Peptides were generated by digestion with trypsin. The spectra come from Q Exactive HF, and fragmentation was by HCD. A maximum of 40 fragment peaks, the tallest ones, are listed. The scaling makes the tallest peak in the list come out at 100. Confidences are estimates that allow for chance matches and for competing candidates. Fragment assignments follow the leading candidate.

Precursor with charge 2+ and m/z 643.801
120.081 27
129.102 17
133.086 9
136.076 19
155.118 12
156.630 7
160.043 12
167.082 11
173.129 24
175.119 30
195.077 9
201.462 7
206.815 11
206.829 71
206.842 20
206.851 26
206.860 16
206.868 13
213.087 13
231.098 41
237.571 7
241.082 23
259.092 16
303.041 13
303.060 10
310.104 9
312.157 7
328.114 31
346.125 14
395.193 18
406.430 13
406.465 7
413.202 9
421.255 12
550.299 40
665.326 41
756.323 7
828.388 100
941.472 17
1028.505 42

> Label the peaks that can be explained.
| m/z | ion |
|---|---|
| 175.12 | y1 +R |
| 421.26 | y3 +FV |
| 550.30 | y4 +E |
| 665.33 | y5 +D |
| 828.39 | y6 +Y |
| 941.47 | y7 +I |
| 1028.51 | y8 +S |
| 259.09 | b2 +EE |
| 346.13 | b3 +S |
| 241.08 | b2-H2O |
| 328.11 | b3-H2O |
| 231.10 | a2 |
| 120.08 | Imm-F |
| 136.08 | Imm-Y |

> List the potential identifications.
{"EESIYDEFVR": "99%"}

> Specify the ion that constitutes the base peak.
The peak at m/z 828.388 is assigned to y6, which represents the last 6 residues (YDEFVR), charge 1+.

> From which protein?
Aldehyde dehydrogenase 1A1 (ALDH1A1, P00352), residues 312 to 321.

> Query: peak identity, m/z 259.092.
For m/z 259.092, the assignment is b2: the first 2 residues (EE), charge 1+.